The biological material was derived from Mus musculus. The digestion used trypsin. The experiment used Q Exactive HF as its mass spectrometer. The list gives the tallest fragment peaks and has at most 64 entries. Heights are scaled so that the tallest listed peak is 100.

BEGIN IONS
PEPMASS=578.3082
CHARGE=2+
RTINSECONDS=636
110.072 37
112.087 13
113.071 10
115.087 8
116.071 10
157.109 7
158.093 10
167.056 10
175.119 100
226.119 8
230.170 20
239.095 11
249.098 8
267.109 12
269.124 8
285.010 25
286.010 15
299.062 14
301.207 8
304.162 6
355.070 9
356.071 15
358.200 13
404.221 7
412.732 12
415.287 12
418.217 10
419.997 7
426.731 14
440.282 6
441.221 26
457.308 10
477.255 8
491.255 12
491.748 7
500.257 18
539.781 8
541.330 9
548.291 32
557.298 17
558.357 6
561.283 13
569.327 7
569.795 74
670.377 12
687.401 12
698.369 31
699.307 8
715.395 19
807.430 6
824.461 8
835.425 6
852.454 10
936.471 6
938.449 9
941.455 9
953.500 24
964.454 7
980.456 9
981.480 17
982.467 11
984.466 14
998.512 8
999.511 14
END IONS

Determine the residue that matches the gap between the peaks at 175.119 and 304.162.
A residue mass of 129.043, that of glutamate (E), matches the observed gap of 129.043.

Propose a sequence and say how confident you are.
1) [+229.1629]-AREEHER - 98%

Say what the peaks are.
  110.072 Imm-H
  112.087 Imm-R-NH3
  157.109 y(1)-H2O
  158.093 y(1)-NH3
  175.119 y(1)
  230.170 intact tag
  249.098 internal EH-H2O
  267.109 internal EH
  301.207 b(1)
  304.162 y(2)
  358.200 b(4) 2+
  418.217 b(5)-NH3 2+
  426.731 b(5) 2+
  440.282 b(2)-NH3
  441.221 y(3)
  457.308 b(2)
  491.255 b(6) 2+
  558.357 a(3)
  569.327 b(3)-NH3
  569.795 parent-NH3 2+
  687.401 a(4)
  698.369 b(4)-NH3
  699.307 y(5)
  715.395 b(4)
  824.461 a(5)
  835.425 b(5)-NH3
  852.454 b(5)

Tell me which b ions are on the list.
b1, b2, b4, b5 and b6.